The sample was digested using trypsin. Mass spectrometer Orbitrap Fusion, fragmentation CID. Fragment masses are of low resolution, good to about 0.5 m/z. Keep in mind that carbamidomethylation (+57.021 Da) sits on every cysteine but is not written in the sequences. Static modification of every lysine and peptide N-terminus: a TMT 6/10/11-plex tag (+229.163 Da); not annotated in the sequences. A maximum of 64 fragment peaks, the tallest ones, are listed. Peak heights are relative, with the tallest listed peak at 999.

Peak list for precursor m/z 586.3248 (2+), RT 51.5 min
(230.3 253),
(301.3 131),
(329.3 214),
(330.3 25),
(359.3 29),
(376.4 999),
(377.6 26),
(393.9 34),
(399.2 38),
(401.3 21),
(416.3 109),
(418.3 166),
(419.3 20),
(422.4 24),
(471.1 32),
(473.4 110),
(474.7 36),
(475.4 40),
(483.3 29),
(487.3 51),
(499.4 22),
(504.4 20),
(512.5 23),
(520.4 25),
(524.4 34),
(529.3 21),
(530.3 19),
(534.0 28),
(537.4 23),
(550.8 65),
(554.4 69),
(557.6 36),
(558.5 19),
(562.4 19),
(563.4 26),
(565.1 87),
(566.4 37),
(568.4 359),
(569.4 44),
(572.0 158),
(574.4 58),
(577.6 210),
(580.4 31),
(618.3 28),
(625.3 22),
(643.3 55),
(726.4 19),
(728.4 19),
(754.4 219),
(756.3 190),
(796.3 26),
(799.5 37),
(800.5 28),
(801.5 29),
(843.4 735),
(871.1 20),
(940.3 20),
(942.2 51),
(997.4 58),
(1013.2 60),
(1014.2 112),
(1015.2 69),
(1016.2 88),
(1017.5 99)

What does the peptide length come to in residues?
8 amino acid residues.

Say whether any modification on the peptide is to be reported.
None.

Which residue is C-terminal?
Arginine, i.e. R.

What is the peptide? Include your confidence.
VPQAEWGR
Confidence: high, 95%

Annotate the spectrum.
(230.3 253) n/a,
(301.3 131) a1,
(329.3 214) b1,
(330.3 25) n/a,
(359.3 29) n/a,
(376.4 999) n/a,
(377.6 26) n/a,
(393.9 34) n/a,
(399.2 38) n/a,
(401.3 21) y3-NH3,
(416.3 109) n/a,
(418.3 166) y3,
(419.3 20) y3 isotope,
(422.4 24) n/a,
(471.1 32) n/a,
(473.4 110) n/a,
(474.7 36) n/a,
(475.4 40) n/a,
(483.3 29) n/a,
(487.3 51) n/a,
(499.4 22) n/a,
(504.4 20) n/a,
(512.5 23) n/a,
(520.4 25) n/a,
(524.4 34) n/a,
(529.3 21) y4-H2O,
(530.3 19) n/a,
(534.0 28) n/a,
(537.4 23) b3-NH3,
(550.8 65) n/a,
(554.4 69) b3,
(557.6 36) n/a,
(558.5 19) n/a,
(562.4 19) n/a,
(563.4 26) n/a,
(565.1 87) n/a,
(566.4 37) n/a,
(568.4 359) n/a,
(569.4 44) n/a,
(572.0 158) n/a,
(574.4 58) n/a,
(577.6 210) precursor-H2O++,
(580.4 31) n/a,
(618.3 28) y5,
(625.3 22) b4,
(643.3 55) n/a,
(726.4 19) n/a,
(728.4 19) y6-H2O,
(754.4 219) b5,
(756.3 190) n/a,
(796.3 26) n/a,
(799.5 37) n/a,
(800.5 28) n/a,
(801.5 29) n/a,
(843.4 735) y7,
(871.1 20) n/a,
(940.3 20) n/a,
(942.2 51) n/a,
(997.4 58) n/a,
(1013.2 60) n/a,
(1014.2 112) n/a,
(1015.2 69) n/a,
(1016.2 88) n/a,
(1017.5 99) n/a

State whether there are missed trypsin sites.
None were missed.